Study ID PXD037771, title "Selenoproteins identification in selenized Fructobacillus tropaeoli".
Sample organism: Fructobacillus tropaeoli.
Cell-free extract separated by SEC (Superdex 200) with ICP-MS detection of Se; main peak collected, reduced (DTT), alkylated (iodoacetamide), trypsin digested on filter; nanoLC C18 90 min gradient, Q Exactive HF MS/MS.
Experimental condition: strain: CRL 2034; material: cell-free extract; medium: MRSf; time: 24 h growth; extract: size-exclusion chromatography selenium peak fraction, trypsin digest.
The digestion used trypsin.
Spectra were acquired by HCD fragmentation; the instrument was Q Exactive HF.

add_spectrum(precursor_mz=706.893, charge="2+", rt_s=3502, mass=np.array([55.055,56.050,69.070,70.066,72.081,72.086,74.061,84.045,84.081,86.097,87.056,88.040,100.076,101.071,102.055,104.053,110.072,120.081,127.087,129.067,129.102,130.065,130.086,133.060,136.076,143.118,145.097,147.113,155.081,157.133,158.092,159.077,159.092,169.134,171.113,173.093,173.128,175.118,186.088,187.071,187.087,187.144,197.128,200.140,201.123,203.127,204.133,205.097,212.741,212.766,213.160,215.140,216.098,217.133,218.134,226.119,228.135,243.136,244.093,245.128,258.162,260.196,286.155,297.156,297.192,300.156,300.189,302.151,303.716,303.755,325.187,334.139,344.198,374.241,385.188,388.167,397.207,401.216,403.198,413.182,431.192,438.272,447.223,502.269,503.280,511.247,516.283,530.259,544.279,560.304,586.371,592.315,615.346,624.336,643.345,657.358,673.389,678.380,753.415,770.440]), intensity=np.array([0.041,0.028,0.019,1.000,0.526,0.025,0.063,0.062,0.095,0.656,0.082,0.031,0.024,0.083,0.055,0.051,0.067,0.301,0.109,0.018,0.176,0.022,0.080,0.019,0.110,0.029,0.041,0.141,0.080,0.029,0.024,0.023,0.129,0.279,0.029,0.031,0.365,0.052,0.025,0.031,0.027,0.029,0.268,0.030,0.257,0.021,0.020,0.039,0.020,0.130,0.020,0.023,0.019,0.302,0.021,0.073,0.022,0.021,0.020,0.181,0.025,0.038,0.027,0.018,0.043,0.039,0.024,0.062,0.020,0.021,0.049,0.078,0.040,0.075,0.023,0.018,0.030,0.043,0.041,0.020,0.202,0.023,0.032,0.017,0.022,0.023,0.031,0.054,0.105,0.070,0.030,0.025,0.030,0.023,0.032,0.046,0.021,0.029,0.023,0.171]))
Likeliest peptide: VPFGELPLGENLK
Match confidence: almost certain, 99%
Theoretical neutral mass: 1411.7711 Da
Share of listed intensity explained: 69%
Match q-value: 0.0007
From protein: 2,3-bisphosphoglycerate-dependent phosphoglycerate mutase (gpmA, A0A3F3HHC1)
Taxon: Fructobacillus tropaeoli
Measured neutral mass: 1411.771 Da
Termini: one end was not made by the enzyme
Order taken from the database: none
Peak annotations: 147.113 y1, 260.196 y2, 374.241 y3, 503.280 y4, 560.304 y5, 673.389 y6, 770.440 y7, 657.358 y12++, 197.128 b2, 344.198 b3, 401.216 b4, 530.259 b5, 643.345 b6, 129.102 y1-H2O, 130.086 y1-NH3, 753.415 y7-NH3, 169.134 a2, 502.269 a5, 615.346 a6, 143.118 int LG-CO, 159.077 int GE-CO, 171.113 int LG, 187.071 int GE, 200.140 int NL-CO, 205.097 int FG, 216.098 int EN-CO, 217.133 int PF-CO, 228.135 int NL, 244.093 int EN, 245.128 int PF, 300.156 int GEL, 302.151 int PFG, 334.139 int FGE, 397.207 int GELP, 431.192 int PFGE, 447.223 int FGEL, 511.247 int PLGEN, 544.279 int PFGEL, 624.336 int PLGENL, 70.066 P immonium, 72.081 V immonium, 84.045 E-H2O immonium, 84.081 K-NH3 immonium, 86.097 L/I immonium, 87.056 N immonium, 102.055 E immonium, 120.081 F immonium, 218.134 int PF-CO M+1